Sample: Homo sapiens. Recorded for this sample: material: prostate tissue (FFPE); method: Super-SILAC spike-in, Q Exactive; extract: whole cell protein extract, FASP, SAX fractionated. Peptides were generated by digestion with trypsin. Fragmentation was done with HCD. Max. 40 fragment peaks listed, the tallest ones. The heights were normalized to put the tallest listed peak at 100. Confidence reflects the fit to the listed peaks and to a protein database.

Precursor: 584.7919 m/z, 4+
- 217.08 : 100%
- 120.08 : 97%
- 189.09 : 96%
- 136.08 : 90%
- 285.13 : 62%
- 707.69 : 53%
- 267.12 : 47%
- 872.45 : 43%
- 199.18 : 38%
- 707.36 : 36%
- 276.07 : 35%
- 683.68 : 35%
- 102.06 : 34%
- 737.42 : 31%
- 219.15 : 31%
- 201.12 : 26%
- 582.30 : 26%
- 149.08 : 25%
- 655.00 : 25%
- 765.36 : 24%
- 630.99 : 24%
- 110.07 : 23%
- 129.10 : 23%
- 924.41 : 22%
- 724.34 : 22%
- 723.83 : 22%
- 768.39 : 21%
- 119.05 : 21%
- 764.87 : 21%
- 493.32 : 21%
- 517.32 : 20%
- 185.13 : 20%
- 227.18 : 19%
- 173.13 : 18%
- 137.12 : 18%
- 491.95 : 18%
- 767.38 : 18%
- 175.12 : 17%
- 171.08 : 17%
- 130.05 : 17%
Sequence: SEASAFGASHHVAYFEASAKLR
Confidence: 0.60
Neutral mass: 2335.138 Da
Peak identities: 102.06: imm E; 110.07: imm H; 120.08: imm F; 136.08: imm Y; 175.12: y1+; 189.09: a2+; 217.08: b2+; 630.99: y17+++; 683.68: y19+++; 707.36: y20+++; 707.69: y20+++ M+1; 872.45: y16++